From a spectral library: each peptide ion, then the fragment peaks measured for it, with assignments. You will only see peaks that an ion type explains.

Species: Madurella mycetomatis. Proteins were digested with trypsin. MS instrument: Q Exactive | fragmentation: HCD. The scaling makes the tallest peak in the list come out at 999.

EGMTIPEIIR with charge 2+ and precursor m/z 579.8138
841.509 <185> (y7),
627.383 <999> (y5),
530.330 <39> (y4),
453.268 <21> (IPEI internal),
401.288 <118> (y3),
401.151 <111> (b4-H2O),
384.263 <25> (y3-NH3),
340.187 <185> (IPE internal),
318.112 <20> (b3),
314.195 <28> (y5++),
300.101 <109> (b3-H2O),
290.117 <21> (a3),
271.179 <32> (y2-NH3),
243.133 <27> (EI internal),
233.095 <29> (MT internal),
227.175 <24> (II internal),
227.102 <167> (PE internal),
215.139 <30> (TI internal),
215.085 <84> (MT-H2O internal),
205.100 <40> (MT-CO internal),
199.181 <18> (II-CO internal),
199.107 <46> (PE-CO internal),
197.128 <23> (TI-H2O internal),
187.144 <74> (TI-CO internal),
187.072 <106> (b2),
175.119 <153> (y1),
169.061 <53> (b2-H2O),
159.076 <22> (a2)
Confidence: 99%

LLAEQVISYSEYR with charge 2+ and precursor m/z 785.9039
1344.641 <425> (y11),
1273.612 <230> (y10),
1255.603 <117> (y10-H2O),
1144.557 <369> (y9),
1127.538 <203> (y9-NH3),
1016.503 <594> (y8),
917.435 <999> (y7),
804.352 <877> (y6),
717.323 <207> (y5),
554.256 <119> (y4),
537.234 <73> (y4-NH3),
442.228 <79> (LAEQ internal),
428.211 <104> (AEQV internal),
338.181 <494> (y2),
329.147 <335> (AEQ internal),
321.156 <128> (y2-NH3),
314.173 <78> (LAE internal),
298.213 <209> (b3),
258.109 <226> (EQ internal),
251.103 <61> (SY internal),
240.097 <102> (EQ-H2O internal),
228.133 <89> (QV internal),
227.175 <665> (b2),
217.082 <73> (SE internal),
213.161 <63> (VI internal),
201.087 <259> (AE internal),
200.139 <91> (QV-CO internal),
199.181 <599> (a2),
185.128 <139> (LA internal),
175.119 <297> (y1),
173.092 <174> (AE-CO internal),
158.093 <65> (y1-NH3)
Confidence: 90%